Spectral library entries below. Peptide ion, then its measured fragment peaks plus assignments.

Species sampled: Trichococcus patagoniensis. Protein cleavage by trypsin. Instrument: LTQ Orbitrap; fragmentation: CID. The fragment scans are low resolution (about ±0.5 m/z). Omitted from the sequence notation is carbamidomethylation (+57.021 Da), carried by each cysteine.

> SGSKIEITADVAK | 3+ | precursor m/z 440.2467
[604.32, 100] y6+
[470.44, 77]
[602.23, 71] b6+
[503.10, 58] y5+
[428.28, 58]
[587.76, 55] y11++
[715.18, 45] b7+
[522.94, 39]
[504.83, 39]
[292.17, 36]
[492.82, 35]
[408.65, 34] b8++
[528.42, 31]
[302.72, 30] y6++
[399.61, 30]
[499.13, 30]
[522.32, 28]
[432.27, 27] y4+
[517.01, 24]
[525.69, 24]
[421.98, 23]
[616.25, 21] y12++
[717.24, 19] y7+
[359.30, 18] y7++
[358.17, 18] b7++
[430.27, 18]
[578.81, 17]
[501.70, 16] b10++
[529.54, 15]
[565.53, 14]
[559.15, 14]
[431.52, 14]
[310.12, 14]
[344.18, 14]
[423.59, 13] y8++
[396.60, 13]
[603.47, 13]
[584.29, 12]
[424.46, 12]
[487.37, 12]
[385.98, 11]
[594.28, 11]
[595.23, 11]
[426.35, 10]
[425.60, 10]
[456.29, 10]
[552.26, 10]
[419.81, 10]
[301.73, 10] b6++
[418.54, 10]
[566.36, 10]
[335.14, 10]
[350.37, 9]
[577.82, 9]
[531.13, 9]
[544.94, 9]
[516.32, 9]
[354.80, 9]
[427.36, 9]
[496.54, 9]
[510.89, 8]
[538.76, 8]
[417.34, 8]
[739.22, 8]
P(correct): 0.99

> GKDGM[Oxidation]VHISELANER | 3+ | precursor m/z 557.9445
[743.89, 100] y13++
[536.80, 31]
[818.28, 21] y7+
[686.21, 20] y12++
[427.73, 13] b8++
[545.48, 13]
[592.22, 12] b11++
[371.17, 11] b7++
[639.58, 10]
[413.67, 10]
[741.29, 9] b7+
[546.48, 9]
[489.15, 8] y4+
[535.84, 8] b10++
[526.40, 8]
[686.94, 7]
[711.97, 7]
[931.43, 7] y8+
[602.28, 7] y5+
[677.28, 6]
[734.89, 6]
[538.93, 6]
[530.91, 5]
[540.23, 5]
[627.87, 5] b12++
[819.16, 5] y7+ iso1
[749.15, 5]
[418.27, 4] y3+
[534.95, 4]
[672.45, 4]
[740.67, 4]
[471.09, 4]
[669.09, 4]
[694.69, 4]
[731.25, 4] y6+
[654.40, 4]
[357.12, 3]
[537.79, 3]
[186.26, 3]
[685.00, 3]
[661.83, 3]
[742.23, 3] b7+ iso1
[881.44, 3]
[412.93, 3]
[522.83, 3]
[301.26, 3]
[643.96, 2]
[700.79, 2]
[635.21, 2]
[512.18, 2]
[941.19, 2]
[467.68, 2]
[395.78, 2]
[348.33, 2]
[604.34, 2] b6+
[603.16, 2] y5+ iso1
[339.06, 2]
[575.73, 2]
[749.83, 2]
[577.99, 2]
[521.43, 2]
[362.43, 2]
[527.72, 2]
[717.44, 2]
P(correct): 0.99